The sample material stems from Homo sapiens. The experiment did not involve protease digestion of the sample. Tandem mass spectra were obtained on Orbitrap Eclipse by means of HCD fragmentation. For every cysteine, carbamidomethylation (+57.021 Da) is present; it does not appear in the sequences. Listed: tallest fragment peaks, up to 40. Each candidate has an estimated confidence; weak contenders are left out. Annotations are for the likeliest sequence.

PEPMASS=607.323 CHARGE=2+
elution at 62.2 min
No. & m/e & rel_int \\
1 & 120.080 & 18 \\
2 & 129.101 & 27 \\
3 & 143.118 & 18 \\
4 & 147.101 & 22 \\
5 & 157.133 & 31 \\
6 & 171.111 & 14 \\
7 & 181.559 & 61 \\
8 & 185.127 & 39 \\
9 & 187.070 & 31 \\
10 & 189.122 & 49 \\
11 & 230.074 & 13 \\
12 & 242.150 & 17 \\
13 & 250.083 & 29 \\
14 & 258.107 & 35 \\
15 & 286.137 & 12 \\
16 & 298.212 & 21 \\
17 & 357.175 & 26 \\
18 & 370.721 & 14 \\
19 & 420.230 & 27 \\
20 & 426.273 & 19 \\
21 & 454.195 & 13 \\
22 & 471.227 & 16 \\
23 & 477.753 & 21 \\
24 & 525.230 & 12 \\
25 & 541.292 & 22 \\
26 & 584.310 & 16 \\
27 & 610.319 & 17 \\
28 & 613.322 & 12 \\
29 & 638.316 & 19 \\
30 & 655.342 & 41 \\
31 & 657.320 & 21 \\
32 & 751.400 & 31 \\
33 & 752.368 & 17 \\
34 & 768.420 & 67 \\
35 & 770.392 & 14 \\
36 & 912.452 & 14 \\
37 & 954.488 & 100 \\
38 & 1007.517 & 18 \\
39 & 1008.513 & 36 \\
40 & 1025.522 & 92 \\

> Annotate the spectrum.
189.12 y2 | 185.13 b2 | 298.21 b3 | 426.27 b4 | 541.29 b5 | 655.34 b6 | 768.42 b7 | 954.49 b9 | 1025.52 b10 | 171.11 y2-H2O | 242.15 y3-H2O | 357.18 y4-H2O | 638.32 b6-NH3 | 751.40 b7-NH3 | 1007.52 b10-H2O | 1008.51 b10-NH3 | 157.13 a2 | 187.07 int. AD | 230.07 int. DN | 258.11 int. ADA | 286.14 int. DAV

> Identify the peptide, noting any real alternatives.
1) ALLQDNIADAVA: firm, 99%